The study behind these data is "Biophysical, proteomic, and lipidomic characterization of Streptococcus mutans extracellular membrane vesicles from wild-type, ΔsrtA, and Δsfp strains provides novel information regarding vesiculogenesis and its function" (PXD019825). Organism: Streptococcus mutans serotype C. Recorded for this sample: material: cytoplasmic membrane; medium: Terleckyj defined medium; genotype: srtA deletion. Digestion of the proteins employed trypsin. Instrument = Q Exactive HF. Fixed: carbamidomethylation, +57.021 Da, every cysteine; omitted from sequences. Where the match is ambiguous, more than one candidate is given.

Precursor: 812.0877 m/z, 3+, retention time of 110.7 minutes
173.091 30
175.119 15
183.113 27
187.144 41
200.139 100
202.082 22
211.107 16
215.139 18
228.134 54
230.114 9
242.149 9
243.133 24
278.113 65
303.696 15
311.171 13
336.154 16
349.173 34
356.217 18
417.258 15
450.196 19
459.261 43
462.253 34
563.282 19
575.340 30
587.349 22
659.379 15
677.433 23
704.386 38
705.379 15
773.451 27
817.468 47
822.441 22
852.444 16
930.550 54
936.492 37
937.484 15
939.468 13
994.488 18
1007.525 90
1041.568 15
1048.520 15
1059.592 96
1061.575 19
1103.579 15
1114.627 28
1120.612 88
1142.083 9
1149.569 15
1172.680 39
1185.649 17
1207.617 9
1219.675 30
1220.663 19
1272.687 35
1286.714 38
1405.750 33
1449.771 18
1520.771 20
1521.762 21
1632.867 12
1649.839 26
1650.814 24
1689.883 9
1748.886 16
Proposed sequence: NLTTQQVEDWVIANYLENRK, very likely
PTMs: none | Chemical formula: C107H168N30O35 | Theoretical neutral mass: 2433.2288 Da | Precursor error: +5.1 ppm | Share of listed intensity explained: 35% | Cleavages seen: 12 of 19 | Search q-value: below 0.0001 | From protein: DUF4391 domain-containing protein (IGS65_002690, A0AAX1K4G0) | Species: Streptococcus mutans | Stretches of unproven order: N1-L2, T3-Q6, L16-E17, N18-K20
Peaks accounted for:
417.26 y3 +NRK
659.38 y5 +LE
822.44 y6 +Y
936.49 y7 +N
1007.53 y8 +A
1120.61 y9 +I
1219.68 y10 +V
1405.75 y11 +W
1520.77 y12 +D
1649.84 y13 +E
1748.89 y14 +V
228.13 b2 +NL
1103.58 y9-NH3
994.49 y16-NH3²⁺
211.11 b2-NH3
311.17 b3-H2O
200.14 a2
1521.76 y12+i